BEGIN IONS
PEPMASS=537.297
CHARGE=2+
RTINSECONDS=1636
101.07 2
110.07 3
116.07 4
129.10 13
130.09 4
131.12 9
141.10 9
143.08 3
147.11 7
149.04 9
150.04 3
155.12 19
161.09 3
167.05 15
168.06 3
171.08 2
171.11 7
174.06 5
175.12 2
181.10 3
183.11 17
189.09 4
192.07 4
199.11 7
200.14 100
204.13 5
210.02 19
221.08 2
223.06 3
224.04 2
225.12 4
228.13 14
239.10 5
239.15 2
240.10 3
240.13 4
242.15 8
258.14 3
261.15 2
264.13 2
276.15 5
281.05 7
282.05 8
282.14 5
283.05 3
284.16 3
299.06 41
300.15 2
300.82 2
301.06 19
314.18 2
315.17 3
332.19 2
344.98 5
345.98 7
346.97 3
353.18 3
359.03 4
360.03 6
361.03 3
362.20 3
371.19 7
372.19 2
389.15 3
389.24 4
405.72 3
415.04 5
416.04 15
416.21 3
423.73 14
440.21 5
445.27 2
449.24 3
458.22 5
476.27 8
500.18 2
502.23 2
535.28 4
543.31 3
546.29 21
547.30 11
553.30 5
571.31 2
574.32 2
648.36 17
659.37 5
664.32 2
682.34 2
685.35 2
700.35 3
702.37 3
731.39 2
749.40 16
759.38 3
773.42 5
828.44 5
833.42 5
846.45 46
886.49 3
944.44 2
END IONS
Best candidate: NIPTTASLEK
Certainty: 99%
Modified residues: none
Monoisotopic mass: 1072.5764 Da
Explained intensity: 40%
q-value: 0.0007
Neutral mass: 1072.579 Da
Stretches of unproven order: N1-I2
Peaks accounted for:
129.10	y1-H2O
130.09	y1-NH3
147.11	y1
200.14	a2
228.13	b2
258.14	y2-H2O
276.15	y2
282.14	int(PTT-H2O)
300.15	int(PTT)
371.19	int(PTTA)
389.24	y3
423.73	y8++
458.22	int(PTTAS)
476.27	y4
547.30	y5
571.31	int(PTTASL)
648.36	y6
685.35	b7
731.39	y7-H2O
749.40	y7
828.44	y8-H2O
846.45	y8

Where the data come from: Peptides were generated by digestion with trypsin. Analysis was carried out on Q Exactive HF.